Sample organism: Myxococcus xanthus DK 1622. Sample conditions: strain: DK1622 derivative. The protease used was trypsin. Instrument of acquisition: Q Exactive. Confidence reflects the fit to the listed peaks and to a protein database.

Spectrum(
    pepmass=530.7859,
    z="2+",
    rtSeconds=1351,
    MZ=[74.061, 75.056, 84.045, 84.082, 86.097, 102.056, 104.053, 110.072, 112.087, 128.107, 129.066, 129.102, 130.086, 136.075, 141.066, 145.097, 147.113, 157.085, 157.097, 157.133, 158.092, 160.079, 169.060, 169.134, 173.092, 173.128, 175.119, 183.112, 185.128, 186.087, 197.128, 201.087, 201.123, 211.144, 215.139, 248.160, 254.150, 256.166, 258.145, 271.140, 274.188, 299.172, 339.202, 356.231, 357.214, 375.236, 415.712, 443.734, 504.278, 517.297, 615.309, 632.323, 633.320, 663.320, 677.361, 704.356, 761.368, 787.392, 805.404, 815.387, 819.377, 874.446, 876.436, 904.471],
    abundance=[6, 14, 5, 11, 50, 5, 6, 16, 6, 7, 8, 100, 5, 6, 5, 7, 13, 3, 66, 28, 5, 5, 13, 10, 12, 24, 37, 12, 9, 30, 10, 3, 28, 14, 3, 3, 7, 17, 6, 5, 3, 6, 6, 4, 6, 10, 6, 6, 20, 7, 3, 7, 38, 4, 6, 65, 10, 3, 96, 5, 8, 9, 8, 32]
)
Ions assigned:
Imm-T 74.061
Imm-E-H2O 84.045
Imm-E 102.056
Imm-R-NH3 112.087
a2+ 129.102
TA-CO internal 145.097
b2+ 157.097
y1-NH3+ 158.092
TA internal 173.092
VT-CO internal 173.128
y1+ 175.119
VT-H2O internal 183.112
AE internal 201.087
VT internal 201.123
b3+ 256.166
y2+ 274.188
b4-H2O+ 339.202
b4+ 357.214
y3+ 375.236
y8-H2O++ 443.734
y4+ 504.278
y5-H2O+ 615.309
y5+ 633.320
y6+ 704.356
y7+ 805.404
y8+ 904.471
Assignment: GVVTAEETVR (near certain)
Mods: none
Calculated monoisotopic mass: 1059.5560 Da
Bond coverage: 8 of 9
Protein match: histidine kinase (MXAN_6029, Q1CZK9)
Neutral mass: 1059.557 Da